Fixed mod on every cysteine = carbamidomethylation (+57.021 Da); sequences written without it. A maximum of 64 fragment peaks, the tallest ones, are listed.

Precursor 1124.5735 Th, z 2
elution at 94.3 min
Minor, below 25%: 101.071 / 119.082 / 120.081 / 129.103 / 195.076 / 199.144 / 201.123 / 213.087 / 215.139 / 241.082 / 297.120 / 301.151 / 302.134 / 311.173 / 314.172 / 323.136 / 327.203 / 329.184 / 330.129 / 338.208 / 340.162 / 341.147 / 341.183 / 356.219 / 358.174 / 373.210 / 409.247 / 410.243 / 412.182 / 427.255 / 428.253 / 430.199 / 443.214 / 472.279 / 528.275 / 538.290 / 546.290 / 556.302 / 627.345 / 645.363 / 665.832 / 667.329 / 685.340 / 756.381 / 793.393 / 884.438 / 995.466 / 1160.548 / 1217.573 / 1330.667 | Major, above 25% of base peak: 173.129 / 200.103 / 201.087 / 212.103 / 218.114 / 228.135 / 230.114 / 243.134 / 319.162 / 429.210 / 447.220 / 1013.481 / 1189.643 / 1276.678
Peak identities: y2 +QA = 218.114, y3 +T = 319.162, y4 +Q = 447.220, y5 +V = 546.290, y6 +V = 645.363, b2 +EL = 243.134, b3 +L = 356.219, b4 +A = 427.255, b5 +E = 556.302, b6 +E = 685.340, b7 +A = 756.381, b8 +Q = 884.438, b9 +E = 1013.481, b10 +F = 1160.548, b11 +G = 1217.573, y2-18 = 200.103, y2-17 = 201.087, y3-18 = 301.151, y3-17 = 302.134, y4-18 = 429.210, y5-18 = 528.275, y6-18 = 627.345, b3-18 = 338.208, b4-18 = 409.247, b5-18 = 538.290, b6-18 = 667.329, b9-18 = 995.466, a2 = 215.139, LS-28 internal = 173.129, VV internal = 199.144, LS internal = 201.123, QT-18 internal = 212.103, VQ internal = 228.135, QT internal = 230.114, VQT-18 internal = 311.173, LAE internal = 314.172, VVQ internal = 327.203, VQT internal = 329.184, AEE internal = 330.129, QTQ-18 internal = 340.162, QTQ internal = 358.174, SSVV internal = 373.210, VVQT internal = 428.253, LAEE internal = 443.214, Imm-Q = 101.071, Imm-F = 120.081
ID: ELLAEEAQEFGLSSVVVQTQA
ID confidence: confident, 99%
Mods: none
Chemical formula: C98H158N24O36
Calculated monoisotopic mass: 2247.1271 Da
Mass error: +2.4 ppm
Explained intensity: 81%
Bond coverage: 15 of 20
Taxon: Marchantia polymorpha
Measured neutral mass: 2247.132 Da
Cleavage: one end was not made by the enzyme
Order not fixed by the main ion series: E1-L2, L12-V15, Q20-A21

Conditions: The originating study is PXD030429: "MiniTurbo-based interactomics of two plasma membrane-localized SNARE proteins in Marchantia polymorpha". Organism of origin: Marchantia polymorpha. The proteins were cleaved with trypsin. MS instrument: Q Exactive | fragmentation: HCD.